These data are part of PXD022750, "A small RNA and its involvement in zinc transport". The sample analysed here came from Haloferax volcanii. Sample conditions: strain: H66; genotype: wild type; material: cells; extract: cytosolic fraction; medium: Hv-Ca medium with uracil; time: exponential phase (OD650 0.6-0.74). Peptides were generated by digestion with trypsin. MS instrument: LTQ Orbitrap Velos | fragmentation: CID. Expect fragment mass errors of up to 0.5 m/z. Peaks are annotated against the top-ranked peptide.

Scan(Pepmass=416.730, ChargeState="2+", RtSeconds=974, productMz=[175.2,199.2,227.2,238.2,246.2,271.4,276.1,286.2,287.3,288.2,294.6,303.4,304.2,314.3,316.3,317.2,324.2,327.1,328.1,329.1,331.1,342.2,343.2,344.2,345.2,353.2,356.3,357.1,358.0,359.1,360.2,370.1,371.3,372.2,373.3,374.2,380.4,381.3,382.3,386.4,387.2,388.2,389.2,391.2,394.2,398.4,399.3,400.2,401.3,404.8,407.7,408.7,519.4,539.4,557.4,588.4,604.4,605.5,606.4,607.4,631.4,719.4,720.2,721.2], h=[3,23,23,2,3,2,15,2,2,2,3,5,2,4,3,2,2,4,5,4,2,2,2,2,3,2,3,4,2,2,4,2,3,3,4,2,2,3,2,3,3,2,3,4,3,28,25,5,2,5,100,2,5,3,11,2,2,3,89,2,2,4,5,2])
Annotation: [(175.2, "y1 +R"), (276.1, "y2 +T"), (391.2, "y3 +D"), (519.4, "y4 +Q"), (606.4, "y5 +S"), (719.4, "y6 +L"), (227.2, "b2 +LL"), (314.3, "b3 +S"), (557.4, "b5 +QD"), (373.3, "y3-H2O"), (588.4, "y5-H2O"), (539.4, "b5-H2O"), (199.2, "a2"), (407.7, "parent-H2O^2+"), (607.4, "y5 isotope")]
ID: LLSQDTR (confidence 99%)
Modifications: none | Chemical formula: C34H61N11O13 | Intensity explained: 62% | Bonds covered: 6 of 6 | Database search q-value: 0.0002 | Protein: ArsR family transcriptional regulator (JK351_19675, A0A8T5CJ78) | Residues: 23-29 | Organism: Haloferax volcanii | Observed mass: 831.445 Da | Order not fixed by the main ion series: none